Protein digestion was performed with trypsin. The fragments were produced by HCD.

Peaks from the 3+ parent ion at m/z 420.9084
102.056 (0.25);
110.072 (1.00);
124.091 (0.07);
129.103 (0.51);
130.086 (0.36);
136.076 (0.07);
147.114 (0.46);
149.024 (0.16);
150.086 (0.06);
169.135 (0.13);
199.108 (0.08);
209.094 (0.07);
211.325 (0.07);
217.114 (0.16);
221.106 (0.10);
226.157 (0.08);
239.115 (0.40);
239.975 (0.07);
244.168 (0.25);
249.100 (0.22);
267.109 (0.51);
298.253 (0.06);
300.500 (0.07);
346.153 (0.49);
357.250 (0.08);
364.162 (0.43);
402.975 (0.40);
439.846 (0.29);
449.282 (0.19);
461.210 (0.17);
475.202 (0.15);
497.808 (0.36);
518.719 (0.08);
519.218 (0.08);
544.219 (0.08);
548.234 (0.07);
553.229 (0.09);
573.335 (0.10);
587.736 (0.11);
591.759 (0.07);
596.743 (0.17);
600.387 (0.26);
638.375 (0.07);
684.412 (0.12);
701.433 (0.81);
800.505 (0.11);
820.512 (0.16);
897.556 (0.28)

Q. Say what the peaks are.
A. y1 (147.114), y3 (357.250), y5 (600.387), y6 (701.433), y7 (800.505), y8 (897.556), y8++ (449.282), y9++ (497.808), b2 (267.109), b3 (364.162), b4 (461.210), y1-H2O (129.103), y1-NH3 (130.086), y6-NH3 (684.412), b2-H2O (249.100), b3-H2O (346.153), a2 (239.115), Imm-E (102.056), Imm-H (110.072)

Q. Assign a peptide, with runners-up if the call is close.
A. HEPPVTSRPIK, probability 0.99

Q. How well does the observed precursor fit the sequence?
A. Taking 420.9068 as the calculated m/z, the error equals +3.8 ppm.